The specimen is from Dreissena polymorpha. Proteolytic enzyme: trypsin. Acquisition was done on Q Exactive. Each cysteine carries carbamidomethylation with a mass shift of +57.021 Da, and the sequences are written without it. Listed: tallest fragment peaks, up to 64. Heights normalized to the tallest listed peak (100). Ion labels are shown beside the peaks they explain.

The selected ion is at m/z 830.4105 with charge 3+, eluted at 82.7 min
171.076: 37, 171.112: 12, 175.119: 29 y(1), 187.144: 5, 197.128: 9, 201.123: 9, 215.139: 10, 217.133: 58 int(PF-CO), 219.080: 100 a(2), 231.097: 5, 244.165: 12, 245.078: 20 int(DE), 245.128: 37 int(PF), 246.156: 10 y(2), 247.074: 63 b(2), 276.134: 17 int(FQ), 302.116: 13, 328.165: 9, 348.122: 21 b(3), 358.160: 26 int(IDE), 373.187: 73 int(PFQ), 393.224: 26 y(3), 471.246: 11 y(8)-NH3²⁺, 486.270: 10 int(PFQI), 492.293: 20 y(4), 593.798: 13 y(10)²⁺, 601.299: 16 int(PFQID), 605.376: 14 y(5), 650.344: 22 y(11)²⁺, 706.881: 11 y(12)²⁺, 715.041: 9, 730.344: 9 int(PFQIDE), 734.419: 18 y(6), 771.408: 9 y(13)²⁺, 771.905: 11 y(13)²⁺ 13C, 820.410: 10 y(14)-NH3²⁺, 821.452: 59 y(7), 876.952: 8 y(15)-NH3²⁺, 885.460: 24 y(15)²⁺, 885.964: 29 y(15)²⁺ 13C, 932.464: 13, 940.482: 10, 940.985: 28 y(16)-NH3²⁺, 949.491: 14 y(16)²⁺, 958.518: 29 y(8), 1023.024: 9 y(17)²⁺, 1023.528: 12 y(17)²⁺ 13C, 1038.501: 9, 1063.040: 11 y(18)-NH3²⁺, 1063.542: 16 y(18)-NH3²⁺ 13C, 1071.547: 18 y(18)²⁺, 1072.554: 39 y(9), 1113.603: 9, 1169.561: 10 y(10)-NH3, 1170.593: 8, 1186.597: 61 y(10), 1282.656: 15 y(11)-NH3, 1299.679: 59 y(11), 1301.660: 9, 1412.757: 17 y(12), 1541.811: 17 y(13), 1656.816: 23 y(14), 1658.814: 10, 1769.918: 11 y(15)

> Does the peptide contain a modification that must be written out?
Negative.

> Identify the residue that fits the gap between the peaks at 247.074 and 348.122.
Gap 101.048: threonine (T), residue mass 101.048.

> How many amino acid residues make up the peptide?
It has 21 residues.

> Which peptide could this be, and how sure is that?
- DMTPFQIDEILNNHSEIVFAR | 99%

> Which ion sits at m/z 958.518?
The peak at m/z 958.518 is assigned to y(8), which represents the last 8 residues (HSEIVFAR), charge 1+.